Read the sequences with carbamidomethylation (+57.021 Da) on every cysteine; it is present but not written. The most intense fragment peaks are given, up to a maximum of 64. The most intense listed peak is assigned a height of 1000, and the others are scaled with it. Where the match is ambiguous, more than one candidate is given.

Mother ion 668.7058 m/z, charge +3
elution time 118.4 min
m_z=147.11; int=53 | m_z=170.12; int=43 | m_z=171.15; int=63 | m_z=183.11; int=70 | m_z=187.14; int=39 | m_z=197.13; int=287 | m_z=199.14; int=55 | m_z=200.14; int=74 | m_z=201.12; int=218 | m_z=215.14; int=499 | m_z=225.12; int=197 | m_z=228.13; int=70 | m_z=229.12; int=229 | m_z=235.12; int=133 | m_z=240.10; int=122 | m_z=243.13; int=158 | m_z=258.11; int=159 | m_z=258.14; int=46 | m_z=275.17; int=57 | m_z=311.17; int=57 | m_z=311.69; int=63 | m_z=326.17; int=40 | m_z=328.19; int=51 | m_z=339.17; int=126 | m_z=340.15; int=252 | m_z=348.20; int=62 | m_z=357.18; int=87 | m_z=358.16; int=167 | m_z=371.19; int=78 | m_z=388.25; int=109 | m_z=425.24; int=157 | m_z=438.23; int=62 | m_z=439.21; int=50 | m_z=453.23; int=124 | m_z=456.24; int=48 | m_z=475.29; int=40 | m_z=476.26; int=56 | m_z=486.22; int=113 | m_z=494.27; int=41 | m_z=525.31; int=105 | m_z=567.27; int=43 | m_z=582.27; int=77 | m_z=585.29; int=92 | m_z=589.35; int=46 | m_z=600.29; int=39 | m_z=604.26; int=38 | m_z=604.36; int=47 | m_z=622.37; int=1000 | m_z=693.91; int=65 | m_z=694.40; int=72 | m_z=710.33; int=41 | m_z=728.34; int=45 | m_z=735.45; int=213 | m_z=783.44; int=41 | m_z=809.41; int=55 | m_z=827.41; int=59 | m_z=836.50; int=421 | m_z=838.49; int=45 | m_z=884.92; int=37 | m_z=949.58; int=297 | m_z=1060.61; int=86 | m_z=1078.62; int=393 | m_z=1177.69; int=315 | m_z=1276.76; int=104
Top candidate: ELDLEQVVELTLPHLQK
How sure: 99%
Modified residues: none | Precursor error: +0.8 ppm | Bond coverage: 14 of 16 | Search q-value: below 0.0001 | Protein: Glutamate--tRNA ligase (gltX, A0ABN3ZL38) | Protein's organism: Bacillus atrophaeus | Stretches of unproven order: E1-L2, L4-E5
Fragment ions:
m_z=147.11; int=53; label=y1 | m_z=170.12; int=43; label=unknown | m_z=171.15; int=63; label=internal-VV-CO | m_z=183.11; int=70; label=unknown | m_z=187.14; int=39; label=unknown | m_z=197.13; int=287; label=unknown | m_z=199.14; int=55; label=internal-VV | m_z=200.14; int=74; label=internal-QV-CO | m_z=201.12; int=218; label=internal-LD-CO | m_z=215.14; int=499; label=a2 | m_z=225.12; int=197; label=b2-H2O | m_z=228.13; int=70; label=internal-QV | m_z=229.12; int=229; label=internal-LD | m_z=235.12; int=133; label=internal-PH | m_z=240.10; int=122; label=internal-EQ-H2O | m_z=243.13; int=158; label=b2 | m_z=258.11; int=159; label=internal-EQ | m_z=258.14; int=46; label=y2-NH3 | m_z=275.17; int=57; label=y2 | m_z=311.17; int=57; label=unknown | m_z=311.69; int=63; label=y5++ | m_z=326.17; int=40; label=unknown | m_z=328.19; int=51; label=internal-VVE | m_z=339.17; int=126; label=internal-EQV-H2O | m_z=340.15; int=252; label=b3-H2O | m_z=348.20; int=62; label=internal-LPH | m_z=357.18; int=87; label=internal-EQV | m_z=358.16; int=167; label=b3 | m_z=371.19; int=78; label=internal-LEQ | m_z=388.25; int=109; label=y3 | m_z=425.24; int=157; label=unknown | m_z=438.23; int=62; label=unknown | m_z=439.21; int=50; label=unknown | m_z=453.23; int=124; label=b4-H2O | m_z=456.24; int=48; label=internal-EQVV | m_z=475.29; int=40; label=y8++ | m_z=476.26; int=56; label=internal-PHLQ | m_z=486.22; int=113; label=internal-DLEQ | m_z=494.27; int=41; label=unknown | m_z=525.31; int=105; label=y4 | m_z=567.27; int=43; label=unknown | m_z=582.27; int=77; label=b5-H2O | m_z=585.29; int=92; label=unknown | m_z=589.35; int=46; label=y10++ | m_z=600.29; int=39; label=b5 | m_z=604.26; int=38; label=unknown | m_z=604.36; int=47; label=unknown | m_z=622.37; int=1000; label=y5 | m_z=693.91; int=65; label=y12-H2O++ | m_z=694.40; int=72; label=y12-NH3++ | m_z=710.33; int=41; label=b6-H2O | m_z=728.34; int=45; label=b6 | m_z=735.45; int=213; label=y6 | m_z=783.44; int=41; label=unknown | m_z=809.41; int=55; label=unknown | m_z=827.41; int=59; label=b7 | m_z=836.50; int=421; label=y7 | m_z=838.49; int=45; label=unknown | m_z=884.92; int=37; label=unknown | m_z=949.58; int=297; label=y8 | m_z=1060.61; int=86; label=y9-H2O | m_z=1078.62; int=393; label=y9 | m_z=1177.69; int=315; label=y10 | m_z=1276.76; int=104; label=y11

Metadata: The material is from Bacillus atrophaeus ATCC 9372. Conditions of this sample: strain: ATCC 9372; material: spores; extract: SDS-PAGE single band, trypsin digest. Cleaved with trypsin. MS instrument: Q Exactive HF.